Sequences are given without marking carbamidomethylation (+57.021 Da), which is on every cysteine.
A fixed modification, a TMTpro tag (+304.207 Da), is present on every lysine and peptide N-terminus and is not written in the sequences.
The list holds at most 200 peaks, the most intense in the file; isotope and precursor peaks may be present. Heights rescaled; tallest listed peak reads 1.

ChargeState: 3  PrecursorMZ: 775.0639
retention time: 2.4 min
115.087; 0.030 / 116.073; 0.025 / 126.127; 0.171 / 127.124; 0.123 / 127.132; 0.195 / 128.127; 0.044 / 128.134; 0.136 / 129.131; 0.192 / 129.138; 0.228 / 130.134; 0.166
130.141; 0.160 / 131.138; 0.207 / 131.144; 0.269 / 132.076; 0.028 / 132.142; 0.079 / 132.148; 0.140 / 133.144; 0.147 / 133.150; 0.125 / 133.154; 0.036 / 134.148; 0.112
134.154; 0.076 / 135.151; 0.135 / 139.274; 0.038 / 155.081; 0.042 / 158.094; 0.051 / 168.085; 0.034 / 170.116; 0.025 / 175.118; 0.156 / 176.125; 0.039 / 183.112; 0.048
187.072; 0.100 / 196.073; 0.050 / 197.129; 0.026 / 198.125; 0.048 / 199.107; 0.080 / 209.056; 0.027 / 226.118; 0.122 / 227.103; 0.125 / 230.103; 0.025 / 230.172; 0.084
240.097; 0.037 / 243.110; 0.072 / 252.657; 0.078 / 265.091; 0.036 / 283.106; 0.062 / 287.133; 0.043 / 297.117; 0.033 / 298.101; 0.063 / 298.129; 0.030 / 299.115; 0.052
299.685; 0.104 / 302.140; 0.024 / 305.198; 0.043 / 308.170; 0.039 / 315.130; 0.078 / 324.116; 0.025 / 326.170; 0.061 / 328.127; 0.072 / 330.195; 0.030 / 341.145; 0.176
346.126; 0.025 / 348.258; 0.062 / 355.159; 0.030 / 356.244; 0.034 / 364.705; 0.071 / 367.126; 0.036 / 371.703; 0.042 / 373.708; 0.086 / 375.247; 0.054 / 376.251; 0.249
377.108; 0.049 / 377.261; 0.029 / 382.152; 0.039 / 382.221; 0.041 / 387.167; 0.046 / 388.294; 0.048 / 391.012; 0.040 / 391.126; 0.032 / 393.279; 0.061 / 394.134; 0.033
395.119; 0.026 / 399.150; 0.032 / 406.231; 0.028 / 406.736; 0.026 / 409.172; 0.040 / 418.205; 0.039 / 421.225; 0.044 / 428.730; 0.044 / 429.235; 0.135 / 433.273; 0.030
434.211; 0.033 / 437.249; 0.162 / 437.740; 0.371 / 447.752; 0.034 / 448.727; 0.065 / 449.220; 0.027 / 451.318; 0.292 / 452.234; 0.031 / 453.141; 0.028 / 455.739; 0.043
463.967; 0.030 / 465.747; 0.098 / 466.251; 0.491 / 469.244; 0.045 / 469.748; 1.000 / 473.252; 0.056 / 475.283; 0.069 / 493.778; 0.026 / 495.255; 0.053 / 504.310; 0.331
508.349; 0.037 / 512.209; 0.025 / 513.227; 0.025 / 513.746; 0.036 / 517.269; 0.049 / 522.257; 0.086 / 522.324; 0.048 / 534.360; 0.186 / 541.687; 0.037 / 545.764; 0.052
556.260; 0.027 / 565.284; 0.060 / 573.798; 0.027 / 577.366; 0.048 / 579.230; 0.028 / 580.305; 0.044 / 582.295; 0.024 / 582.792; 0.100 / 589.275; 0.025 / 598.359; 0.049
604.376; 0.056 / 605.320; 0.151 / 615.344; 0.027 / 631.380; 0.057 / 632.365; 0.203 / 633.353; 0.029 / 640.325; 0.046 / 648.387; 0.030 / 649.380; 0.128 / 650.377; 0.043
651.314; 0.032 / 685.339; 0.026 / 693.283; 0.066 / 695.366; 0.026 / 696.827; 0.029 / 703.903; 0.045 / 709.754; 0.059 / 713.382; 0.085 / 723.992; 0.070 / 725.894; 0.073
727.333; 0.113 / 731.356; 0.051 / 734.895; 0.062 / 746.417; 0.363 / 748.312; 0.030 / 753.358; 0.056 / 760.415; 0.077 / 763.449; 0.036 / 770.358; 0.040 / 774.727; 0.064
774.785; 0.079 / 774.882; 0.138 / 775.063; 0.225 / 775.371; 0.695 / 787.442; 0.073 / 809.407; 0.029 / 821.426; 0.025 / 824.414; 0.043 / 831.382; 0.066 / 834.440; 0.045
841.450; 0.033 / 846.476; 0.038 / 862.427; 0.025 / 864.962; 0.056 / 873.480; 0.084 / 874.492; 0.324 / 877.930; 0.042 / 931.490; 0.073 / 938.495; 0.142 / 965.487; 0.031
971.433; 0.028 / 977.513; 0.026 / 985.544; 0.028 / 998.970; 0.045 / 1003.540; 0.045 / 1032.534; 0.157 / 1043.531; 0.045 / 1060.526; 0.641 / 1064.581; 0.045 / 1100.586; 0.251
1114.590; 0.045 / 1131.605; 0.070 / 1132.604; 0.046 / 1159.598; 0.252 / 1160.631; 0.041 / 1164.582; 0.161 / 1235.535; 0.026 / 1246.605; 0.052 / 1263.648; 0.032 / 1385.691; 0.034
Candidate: AQQNQGEVPEPQDM(+15.99)K (0.99)
Mods: oxidation on M14
Molecular formula: C85[13C]14H161N23[15N]4O34S
Error: -3.1 ppm
Share of listed intensity explained: 52%
Backbone bonds with an ion: 12 of 14
Source protein: Cytoplasmic dynein 1 heavy chain 1 (DYNC1H1, Q14204)
Residues: 492-506
Species: Homo sapiens
Residues whose order the peaks leave open: Q5-G6, P9-E10
Identified fragments:
y5^2+	469.75
b7	1060.53
b4	746.42
b2	504.31
y5-64	874.49
y1	451.32
reporter	131.14
b8	1159.60
y7-64	1100.59
b1	376.25
reporter	129.14
prec^3+	775.06
reporter	131.14
b3	632.37
reporter	127.13
reporter	129.13
y2-64	534.36
int(PQD)	341.15
reporter	126.13
reporter	130.13
y7	1164.58
reporter	130.14
a7	1032.53
reporter	133.14
y5	938.50
reporter	132.15
reporter	128.13
reporter	135.15
y3-64	649.38
reporter	133.15
reporter	127.12
reporter	134.15
y2^2+	299.69
y7^2+	582.79
y3	713.38
reporter	132.14
int(QGE)	315.13
reporter	134.15
b6	931.49
a8	1131.61
a1	348.26
int(EVP)	326.17
a3	604.38
y8-17	1246.61
y2	598.36
a8 13C	1132.60
y6-64	1003.54
y4^2+	421.23
reporter	128.13
y4-17	824.41
reporter	133.15
b10	1385.69
int(QGE-18)	297.12
y4	841.45
y8	1263.65
int(QDM(+15.99))	391.13
int(EPQ)	355.16
b3-17	615.34
y7-18^2+	573.80
y3-18	695.37

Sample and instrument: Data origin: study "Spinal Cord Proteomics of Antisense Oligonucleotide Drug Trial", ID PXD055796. The origin of the sample is Homo sapiens. Sample details: run type: fraction series; material: spinal cord tissue; extract: high-pH reversed-phase peptide fraction; fraction: 43. The protease used was trypsin. Run on Orbitrap Astral, fragmented with HCD.